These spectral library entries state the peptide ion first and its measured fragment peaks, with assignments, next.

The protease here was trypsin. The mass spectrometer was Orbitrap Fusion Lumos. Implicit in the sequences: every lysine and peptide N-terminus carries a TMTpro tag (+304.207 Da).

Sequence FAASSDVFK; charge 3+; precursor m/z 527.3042
120.081 | 24 imm(F)
226.818 | 33
226.834 | 4
230.170 | 9
232.176 | 3
254.077 | 4
272.087 | 11 int. SSD-H2O
287.680 | 4
288.203 | 5
290.098 | 5 int. SSD
299.698 | 9 y2^2
305.214 | 12 tag ion
306.222 | 3
332.193 | 6
341.198 | 6
366.703 | 3
368.836 | 2
376.251 | 2
388.289 | 8
406.260 | 3
418.299 | 5
447.289 | 3
450.317 | 7
451.320 | 97 y1
452.283 | 27 b1
477.299 | 15
495.327 | 4 a2
523.320 | 58 b2
533.326 | 5
564.401 | 4
566.363 | 6 a3
594.357 | 68 b3
597.387 | 4
598.388 | 100 y2
623.867 | 2
638.311 | 2
648.444 | 2
653.397 | 2 a4
663.380 | 9 b4-H2O
681.389 | 17 b4
689.415 | 8
697.458 | 9 y3
718.402 | 4
720.411 | 4
746.435 | 2
747.393 | 3
748.395 | 4
750.408 | 6 b5-H2O
768.420 | 3 b5
799.463 | 3
800.459 | 4
811.443 | 4
819.476 | 2
852.481 | 2
865.442 | 4 b6-H2O
882.446 | 4
883.446 | 92 b6
923.516 | 2
982.517 | 4 b7
1287.080 | 2
Est. probability: 0.99

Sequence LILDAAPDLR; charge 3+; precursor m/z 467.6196
175.119 | 13 y1
187.144 | 6
213.087 | 8 int. PD
215.139 | 5
226.822 | 65
229.118 | 17 int. LD
233.149 | 28
250.645 | 20 y4^2
288.202 | 100 y2
288.222 | 5
298.176 | 5
301.694 | 5
305.215 | 9 tag ion
326.171 | 6 int. PDL
333.713 | 3
342.202 | 4 int. ILD
390.302 | 15 a1
392.245 | 22
403.229 | 10 y3
406.261 | 6
417.299 | 3
418.298 | 93 b1
477.023 | 3
477.335 | 11
483.256 | 12 y4-NH3
487.319 | 11
500.281 | 49 y4
503.387 | 10 a2
505.330 | 88
519.345 | 19
530.380 | 6
531.382 | 95 b2
571.319 | 19 y5
602.383 | 7
632.430 | 27
642.357 | 22 y6
644.467 | 18 b3
661.488 | 4
673.456 | 13
701.452 | 31
731.500 | 4 a4
745.338 | 5
757.383 | 24 y7
759.493 | 52 b4
814.529 | 5
830.531 | 9 b5
Est. probability: 0.99

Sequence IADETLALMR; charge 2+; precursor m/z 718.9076
153.102 | 5
175.119 | 17 y1
201.105 | 7
226.822 | 35
229.100 | 5
230.170 | 6
244.093 | 12
289.133 | 6 y2-NH3
305.214 | 8 tag ion
308.193 | 5
322.187 | 8
324.206 | 6
340.149 | 4
343.711 | 5
357.176 | 8
390.303 | 9 a1
404.283 | 9
406.262 | 9
408.725 | 5
418.299 | 18 b1
445.750 | 10
465.267 | 4
516.311 | 4
532.339 | 5
534.320 | 51
539.773 | 6
548.319 | 13
604.363 | 10 b3
633.389 | 8
636.307 | 13
647.405 | 31
704.421 | 29 y6
733.406 | 9 b4
748.397 | 11
749.397 | 11
775.462 | 5
816.441 | 8 b5-H2O
817.513 | 7
833.453 | 39 y7
850.440 | 18
861.481 | 7
890.490 | 20
946.549 | 5
947.543 | 8 b6
948.476 | 8 y8
961.526 | 20
981.480 | 11
990.518 | 6
1018.574 | 11 b7
1019.513 | 20 y9
1030.527 | 6
1060.608 | 8
1061.554 | 5
1078.533 | 86
1131.652 | 4 b8
1132.605 | 5
1207.648 | 9
1262.664 | 6
1264.667 | 10
1275.672 | 32
1277.672 | 30
1279.683 | 38
1281.691 | 100
1309.681 | 5
Est. probability: 0.99

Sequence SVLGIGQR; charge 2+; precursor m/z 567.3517
226.811 | 5
226.827 | 16
230.170 | 5
269.124 | 1
286.151 | 1 y2-NH3
303.177 | 1 y2
305.214 | 4 tag ion
323.224 | 1
325.161 | 1
326.145 | 9
343.172 | 7 y3-NH3
360.199 | 2 y3
392.247 | 6 b1
451.319 | 4
456.255 | 2 y4-NH3
468.278 | 1
469.277 | 1
477.043 | 1
491.314 | 9 b2
513.277 | 3 y5-NH3
525.297 | 2
530.303 | 4 y5
535.867 | 2
558.345 | 6 precursor-H2O^2
576.405 | 2 a3
601.376 | 1
604.399 | 8 b3
619.385 | 1
626.362 | 2 y6-NH3
636.402 | 1
643.386 | 5 y6
653.358 | 2
661.419 | 24 b4
742.457 | 4 y7
746.508 | 3 a5
774.503 | 8 b5
822.475 | 1
829.482 | 4
831.523 | 5 b6
848.553 | 2
886.518 | 1
904.531 | 8
959.553 | 5
961.553 | 12
972.558 | 44
974.558 | 32
976.568 | 62
978.576 | 100
1000.554 | 2
1002.550 | 2
1003.556 | 2
1004.563 | 5
1006.568 | 5
1007.576 | 6
1155.865 | 2
Est. probability: 0.99

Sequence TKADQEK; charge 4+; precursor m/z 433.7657
194.647 | 6
213.087 | 2
226.164 | 3 y1^2
226.822 | 10
230.170 | 7
232.176 | 1
241.081 | 4
244.093 | 3 int. DQ
248.194 | 2
281.679 | 6 y2-H2O^2
296.087 | 2
305.214 | 28 tag ion
328.114 | 2
337.195 | 7
345.709 | 5 y3-H2O^2
356.109 | 2
364.699 | 2
388.253 | 3
388.288 | 18
394.709 | 2
397.773 | 3
405.789 | 19
406.262 | 10 b1
419.287 | 9
419.786 | 100 b2^2
441.307 | 14
451.320 | 74 y1
455.305 | 52 b3^2
512.317 | 7
512.818 | 70 b4^2
521.331 | 19
562.352 | 14 y2-H2O
576.847 | 18 b5^2
580.363 | 22 y2
619.374 | 2 int. KAD
655.455 | 1
665.437 | 2
673.385 | 5
677.433 | 2
679.427 | 2
683.448 | 5
691.395 | 9 y3-NH3
726.487 | 3
745.362 | 1
748.466 | 1
750.464 | 2
754.483 | 4
795.466 | 2
816.400 | 1
863.499 | 3
865.491 | 4
868.514 | 1
869.510 | 14
880.526 | 1
882.520 | 1
886.539 | 3
969.568 | 1
980.519 | 1
993.562 | 1
997.567 | 2
1420.437 | 1
Est. probability: 0.99